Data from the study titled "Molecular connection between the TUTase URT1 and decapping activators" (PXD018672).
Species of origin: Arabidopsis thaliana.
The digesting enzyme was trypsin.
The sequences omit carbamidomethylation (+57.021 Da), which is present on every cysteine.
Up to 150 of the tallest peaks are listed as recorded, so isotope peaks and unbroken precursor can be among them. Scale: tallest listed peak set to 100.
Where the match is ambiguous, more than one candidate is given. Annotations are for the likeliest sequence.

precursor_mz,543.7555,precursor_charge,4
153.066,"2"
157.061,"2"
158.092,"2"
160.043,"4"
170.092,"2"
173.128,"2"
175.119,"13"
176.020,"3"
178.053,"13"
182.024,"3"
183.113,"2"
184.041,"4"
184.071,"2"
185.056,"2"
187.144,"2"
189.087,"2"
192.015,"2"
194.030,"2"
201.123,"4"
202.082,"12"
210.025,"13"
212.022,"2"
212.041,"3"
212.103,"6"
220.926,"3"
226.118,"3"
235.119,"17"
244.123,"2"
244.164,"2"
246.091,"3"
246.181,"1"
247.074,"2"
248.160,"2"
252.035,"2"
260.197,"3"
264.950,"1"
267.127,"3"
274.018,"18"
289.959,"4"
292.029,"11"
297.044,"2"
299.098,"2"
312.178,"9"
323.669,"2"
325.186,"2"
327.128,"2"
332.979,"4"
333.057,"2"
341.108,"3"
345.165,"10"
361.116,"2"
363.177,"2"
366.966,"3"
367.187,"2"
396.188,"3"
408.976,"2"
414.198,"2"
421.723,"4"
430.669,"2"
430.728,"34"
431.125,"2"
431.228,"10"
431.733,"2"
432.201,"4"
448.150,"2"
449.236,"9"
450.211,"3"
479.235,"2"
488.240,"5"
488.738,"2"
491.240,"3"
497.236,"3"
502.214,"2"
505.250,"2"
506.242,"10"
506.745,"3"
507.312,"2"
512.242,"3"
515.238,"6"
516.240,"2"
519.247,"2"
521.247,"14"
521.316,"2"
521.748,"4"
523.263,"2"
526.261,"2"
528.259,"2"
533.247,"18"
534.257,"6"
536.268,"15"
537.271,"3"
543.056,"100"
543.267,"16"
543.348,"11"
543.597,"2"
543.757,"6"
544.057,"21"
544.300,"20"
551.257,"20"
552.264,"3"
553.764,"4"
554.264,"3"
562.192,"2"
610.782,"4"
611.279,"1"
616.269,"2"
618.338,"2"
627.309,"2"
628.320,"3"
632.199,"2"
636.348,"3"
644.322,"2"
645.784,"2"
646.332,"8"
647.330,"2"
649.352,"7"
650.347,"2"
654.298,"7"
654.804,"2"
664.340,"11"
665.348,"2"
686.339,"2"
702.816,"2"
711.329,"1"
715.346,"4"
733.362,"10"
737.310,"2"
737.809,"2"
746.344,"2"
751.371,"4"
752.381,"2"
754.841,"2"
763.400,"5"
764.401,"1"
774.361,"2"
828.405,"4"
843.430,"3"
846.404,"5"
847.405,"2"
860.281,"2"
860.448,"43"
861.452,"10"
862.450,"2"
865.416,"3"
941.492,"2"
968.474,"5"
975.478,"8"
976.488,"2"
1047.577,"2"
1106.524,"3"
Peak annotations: 175.12 y1+ +R, 312.18 y2+ +H, 449.24 y3+ +H, 536.27 y4+ +S, 649.35 y5+ +L, 763.40 y6+ +N, 860.45 y7+ +P, 430.73 y7++, 975.48 y8+ +D, 488.24 y8++, 1106.52 y9+ +M, 553.76 y9++, 610.78 y10++ +N, 654.30 y11++ +S, 754.84 y13++ +SN, 235.12 b2+ +HP, 363.18 b3+ +Q, 450.21 b4+ +S, 551.26 b5+ +T, 664.34 b6+ +L, 751.37 b7+ +S, 865.42 b8+ +N, 158.09 y1-NH3+, 431.23 y3-H2O+, 519.25 y4-NH3+, 843.43 y7-NH3+, 421.72 y7-H2O++, 479.24 y8-H2O++, 645.78 y11-NH3++, 345.17 b3-H2O+, 432.20 b4-H2O+, 533.25 b5-H2O+, 267.13 b5-H2O++, 646.33 b6-H2O+, 323.67 b6-H2O++, 733.36 b7-H2O+, 367.19 b7-H2O++, 523.26 a5+, 636.35 a6+, 543.76 parent++++, 173.13 int. LS-CO, 183.11 int. LS-H2O, 184.07 int. SN-H2O, 189.09 int. ST, 201.12 int. LS, 202.08 int. SN, 212.10 int. PN, 226.12 int. PQ, 246.09 int. NM, 247.07 int. MD, 325.19 int. PNL, 327.13 int. DPN, 361.12 int. NMD, 414.20 int. PQST, 448.15 int. SNMD, 686.34 int. PNLSHH, 488.74 y8++ isotope, 537.27 y4+ isotope, 552.26 b5+ isotope, 554.26 y9++ isotope, 611.28 y10++ isotope, 647.33 b6-H2O+ isotope, 654.80 y11++ isotope, 665.35 b6+ isotope, 752.38 b7+ isotope, 764.40 y6+ isotope, 861.45 y7+ isotope, 862.45 y7+ 2nd isotope, 976.49 y8+ isotope
Proposed peptide: HPQSTLSNSNMDPNLSHHR
Confidence in the match: almost certain
PTMs: none | Monoisotopic mass: 2170.9926 Da | Mass error: +0.1 ppm | Matched intensity: 49% | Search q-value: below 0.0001